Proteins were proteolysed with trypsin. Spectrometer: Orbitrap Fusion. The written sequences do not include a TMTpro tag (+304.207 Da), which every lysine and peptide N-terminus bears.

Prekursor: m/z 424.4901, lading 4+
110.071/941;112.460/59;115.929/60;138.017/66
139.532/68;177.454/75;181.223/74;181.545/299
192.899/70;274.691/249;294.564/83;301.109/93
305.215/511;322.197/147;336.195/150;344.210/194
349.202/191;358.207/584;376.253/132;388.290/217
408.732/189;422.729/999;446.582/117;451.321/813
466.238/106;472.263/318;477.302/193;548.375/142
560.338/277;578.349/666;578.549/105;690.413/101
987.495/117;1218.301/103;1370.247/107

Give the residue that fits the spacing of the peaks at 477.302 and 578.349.
The gap equals 101.047 and corresponds to threonine (T), which has a residue mass of 101.048.

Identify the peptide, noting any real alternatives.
{"ATTHEVM[Oxidation]GPK": 0.99}

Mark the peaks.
{"H immonium": 110.071, "y2 2+": 274.691, "intact tag": 305.215, "b4-H2O 2+": 349.202, "b4 2+": 358.207, "b1": 376.253, "b5 2+": 422.729, "y1": 451.321, "b6 2+": 472.263, "b2": 477.302, "y2": 548.375, "b3-H2O": 560.338, "b3": 578.349}